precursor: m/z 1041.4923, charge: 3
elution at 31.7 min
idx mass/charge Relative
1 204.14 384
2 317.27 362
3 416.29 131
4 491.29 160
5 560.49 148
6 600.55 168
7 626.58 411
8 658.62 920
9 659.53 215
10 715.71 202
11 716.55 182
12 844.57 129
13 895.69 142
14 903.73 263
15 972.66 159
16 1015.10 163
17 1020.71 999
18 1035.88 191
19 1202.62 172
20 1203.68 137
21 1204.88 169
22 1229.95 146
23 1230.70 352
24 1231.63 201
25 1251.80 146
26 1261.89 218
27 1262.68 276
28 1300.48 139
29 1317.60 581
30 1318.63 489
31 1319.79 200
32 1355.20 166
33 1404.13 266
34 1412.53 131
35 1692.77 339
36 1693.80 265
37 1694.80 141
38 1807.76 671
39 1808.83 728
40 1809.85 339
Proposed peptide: DAISESDRNNQSPYDDPVM(+15.99)KEDIAVLGK
How sure: firm
Runners-up: none
Precursor error: +1.3 ppm
Share of listed intensity explained: 64%
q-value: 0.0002
Observed mass: 3121.455 Da
Order taken from the database: D1-I3, S4-Q11, P13-D15, P17-V18, I23-A24, G27-K28
Peaks accounted for: 204.14 is y2 | 317.27 is y3 | 416.29 is y4 | 560.49 is y10^2 | 600.55 is y6 | 658.62 is y12^2 | 844.57 is y8 | 895.69 is b16-18^2 | 903.73 is y16^2 | 972.66 is y9 | 1035.88 is parent-18^3 | 1202.62 is a11 | 1204.88 is b21^2 | 1230.70 is b11 | 1231.63 is b11 isotope | 1251.80 is y22-18^2 | 1261.89 is b22^2 | 1300.48 is b12-17 | 1317.60 is b12 | 1404.13 is b25^2 | 1412.53 is y25^2 | 1692.77 is b15 | 1693.80 is b15 isotope | 1807.76 is b16 | 1808.83 is b16 isotope

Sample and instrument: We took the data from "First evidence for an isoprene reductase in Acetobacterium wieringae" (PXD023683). Sample details: organism: enrichment culture (Acetobacterium wieringae and Comamonas sp.); material: cells; medium: H2/bicarbonate minimal medium; treatment: no isoprene; time: 10 days. For digestion, trypsin was used. Spectra were recorded on Orbitrap Fusion Lumos using HCD fragmentation. Fragment masses are of low resolution, good to about 0.5 m/z.